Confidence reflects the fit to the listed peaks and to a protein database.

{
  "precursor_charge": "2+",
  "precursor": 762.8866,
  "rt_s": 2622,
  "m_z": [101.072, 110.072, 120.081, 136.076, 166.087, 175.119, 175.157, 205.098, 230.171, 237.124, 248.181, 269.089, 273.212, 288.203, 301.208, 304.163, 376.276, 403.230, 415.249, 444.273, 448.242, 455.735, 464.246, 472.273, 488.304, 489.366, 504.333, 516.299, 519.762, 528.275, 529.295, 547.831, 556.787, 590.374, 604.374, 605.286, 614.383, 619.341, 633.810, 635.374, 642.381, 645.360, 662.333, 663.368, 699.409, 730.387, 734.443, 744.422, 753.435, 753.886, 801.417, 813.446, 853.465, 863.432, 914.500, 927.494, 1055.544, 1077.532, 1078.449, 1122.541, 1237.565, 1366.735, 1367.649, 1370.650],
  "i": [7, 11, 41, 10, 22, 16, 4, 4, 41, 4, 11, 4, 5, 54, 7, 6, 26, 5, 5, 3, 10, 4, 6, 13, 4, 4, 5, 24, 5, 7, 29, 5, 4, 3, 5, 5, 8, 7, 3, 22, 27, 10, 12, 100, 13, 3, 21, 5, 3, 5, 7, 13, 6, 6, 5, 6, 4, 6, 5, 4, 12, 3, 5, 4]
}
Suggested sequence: (tmt)-W(diox)VDLTMDDIR
Reliability: good, 90%
PTMs: a TMT 6/10/11-plex tag on the N-terminus and dioxidation on W1
Molecular formula: C63[13C]4H106N15[15N]O22S
Theoretical neutral mass: 1523.7493 Da
Precursor error: +6.1 ppm
Share of listed intensity explained: 27%
Bonds covered: 5 of 9
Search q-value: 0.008
Protein's organism: Rattus norvegicus
Precursor neutral mass: 1523.759 Da
Annotation:
| m/z | ion |
|---|---|
| 175.12 | y1 |
| 230.17 | cleaved tag |
| 288.20 | y2 |
| 403.23 | y3 |
| 448.24 | b1 |
| 529.30 | b2-H2O |
| 662.33 | b3 |
| 753.89 | precursor-H2O++ |
| 863.43 | y7 |
| 1077.53 | y9 |
| 1122.54 | b7 |
| 1237.57 | b8 |

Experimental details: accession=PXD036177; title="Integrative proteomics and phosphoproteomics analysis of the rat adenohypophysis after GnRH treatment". The sample was taken from Rattus norvegicus. Experimental condition: material: adenohypophysis; multiplexed conditions: negative control and GnRH (gonadorelin) treated. Digested with trypsin. Setup: Q Exactive HF, HCD.